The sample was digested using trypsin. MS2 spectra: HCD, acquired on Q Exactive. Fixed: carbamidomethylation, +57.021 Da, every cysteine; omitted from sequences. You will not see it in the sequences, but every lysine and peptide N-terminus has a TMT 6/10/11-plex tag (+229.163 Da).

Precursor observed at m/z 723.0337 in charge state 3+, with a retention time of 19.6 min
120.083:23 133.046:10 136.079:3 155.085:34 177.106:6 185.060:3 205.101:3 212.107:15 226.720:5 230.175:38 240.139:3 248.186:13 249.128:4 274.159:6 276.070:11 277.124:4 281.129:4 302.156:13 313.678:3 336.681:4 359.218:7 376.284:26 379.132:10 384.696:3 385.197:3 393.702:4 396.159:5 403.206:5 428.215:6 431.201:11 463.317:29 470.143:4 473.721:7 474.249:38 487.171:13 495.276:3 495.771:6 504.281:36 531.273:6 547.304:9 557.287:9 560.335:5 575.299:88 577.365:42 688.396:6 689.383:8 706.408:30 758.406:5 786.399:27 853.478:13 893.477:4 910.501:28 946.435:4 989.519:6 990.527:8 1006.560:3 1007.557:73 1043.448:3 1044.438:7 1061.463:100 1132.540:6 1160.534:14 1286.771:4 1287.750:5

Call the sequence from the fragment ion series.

The neutral mass is 2166.079 Da for the 3+ precursor at m/z 723.0337.

y ladder as read from the C-terminus, with water plus a proton (19.018) as the base:
y1 376.284: +357.266 = K(+229.16)
y2 463.317: +87.033 = S
y3 577.365: +114.048 = N
y4 706.408: +129.043 = E
y5 853.478: +147.070 = F
y6 910.501: +57.023 = G
y7 1007.557: +97.056 = P
Subtract the last y ion from the whole peptide (MH+): 1159.53 = a gap, left open

b ladder as read from the N-terminus, with a proton (1.007) as the base:
b1 359.218: +358.211 = E with the terminal +229.16
b2 474.249: +115.031 = D
b3 575.299: +101.050 = T
b5 786.399: +211.100 = a gap (could be N + P, in either order)
b6 946.435: +160.036 = C(+57.02)
b7 1061.463: +115.028 = D
b8 1160.534: +99.071 = V

Reading, N- to C-terminus: EDT(211.100 Da)CDVPGFENSK (unresolved stretches are given as masses).

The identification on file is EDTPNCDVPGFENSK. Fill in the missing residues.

211.100 Da is PN, whose residues add up to 211.096.
The peptide's calculated mass is 2166.030 Da.

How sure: 0.99
Matched peaks:
120.083	F immonium
133.046	C(cam) immonium
155.085	int PG
177.106	int GF-CO
205.101	int GF
212.107	int PN
230.175	intact tag
249.128	int FE-CO
276.070	int CD
277.124	int FE
302.156	int PGF
359.218	b1
376.284	y1
431.201	int PGFE
463.317	y2
474.249	b2
487.171	int PNCD
495.276	y7-H2O 2+
495.771	y7-NH3 2+
504.281	y7 2+
547.304	a3
557.287	b3-H2O
560.335	y3-NH3
575.299	b3
577.365	y3
688.396	y4-H2O
689.383	y4-NH3
706.408	y4
758.406	a5
786.399	b5
853.478	y5
893.477	y6-NH3
910.501	y6
946.435	b6
990.527	y7-NH3
1007.557	y7
1043.448	b7-H2O
1044.438	b7-NH3
1061.463	b7
1132.540	a8
1160.534	b8